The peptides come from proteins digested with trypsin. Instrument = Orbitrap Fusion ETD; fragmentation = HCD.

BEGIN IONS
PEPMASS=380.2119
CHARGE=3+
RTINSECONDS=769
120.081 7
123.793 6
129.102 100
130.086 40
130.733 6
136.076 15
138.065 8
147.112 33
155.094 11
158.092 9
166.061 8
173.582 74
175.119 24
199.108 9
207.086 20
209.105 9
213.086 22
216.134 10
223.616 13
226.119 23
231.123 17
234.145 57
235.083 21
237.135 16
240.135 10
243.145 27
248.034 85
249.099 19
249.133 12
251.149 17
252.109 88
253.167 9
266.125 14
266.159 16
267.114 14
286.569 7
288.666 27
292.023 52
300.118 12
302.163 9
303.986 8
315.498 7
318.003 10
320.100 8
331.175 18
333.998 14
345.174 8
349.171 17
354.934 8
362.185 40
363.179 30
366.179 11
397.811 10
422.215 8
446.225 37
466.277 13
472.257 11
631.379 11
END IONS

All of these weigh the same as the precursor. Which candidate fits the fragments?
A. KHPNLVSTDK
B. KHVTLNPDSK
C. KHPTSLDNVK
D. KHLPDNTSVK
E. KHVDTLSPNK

It's B: KHVTLNPDSK.

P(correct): 99%
Peak labels:
y1-18 129.102
y2 234.145
y1-17 130.086
y4 446.225
y1 147.112
y3 349.171
b2 266.159
y4^2+ 223.616
b4 466.277
b2-17 249.133
y2-18 216.134